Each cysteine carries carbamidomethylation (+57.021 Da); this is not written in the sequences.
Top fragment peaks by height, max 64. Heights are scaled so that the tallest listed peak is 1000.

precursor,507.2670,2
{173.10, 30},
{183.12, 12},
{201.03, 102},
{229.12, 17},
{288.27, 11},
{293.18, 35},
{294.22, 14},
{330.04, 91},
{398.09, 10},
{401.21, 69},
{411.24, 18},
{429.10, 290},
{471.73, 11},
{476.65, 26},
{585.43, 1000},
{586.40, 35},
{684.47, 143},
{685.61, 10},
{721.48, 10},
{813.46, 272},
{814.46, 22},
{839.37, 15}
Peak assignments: a2 173.10, b2 201.03, y2 288.27, y5^2+ 293.18, b3 330.04, a4 401.21, b4 429.10, y5 585.43, y5 isotope 586.40, y6 684.47, y6 isotope 685.61, y7 813.46, y7 isotope 814.46, b8 839.37
Putative peptide: AQ(deam)EVPEAIR
Match probability: 0.98
Calculated mass: 1012.5189 Da
Backbone bonds with an ion: 5 of 8
Measured neutral mass: 1012.519 Da
Residues the ladder does not order: A1-Q2, P5-A7

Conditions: Organism of origin: Bacillus subtilis subsp. subtilis str. 168. Conditions of this sample: strain: 168; material: cells; medium: LB; extract: anti-FLAG affinity pull-down, in-gel tryptic digest. The protein sample was treated with trypsin for digestion. Spectra were acquired on Q Exactive Plus. Expect fragment mass errors of up to 0.5 m/z.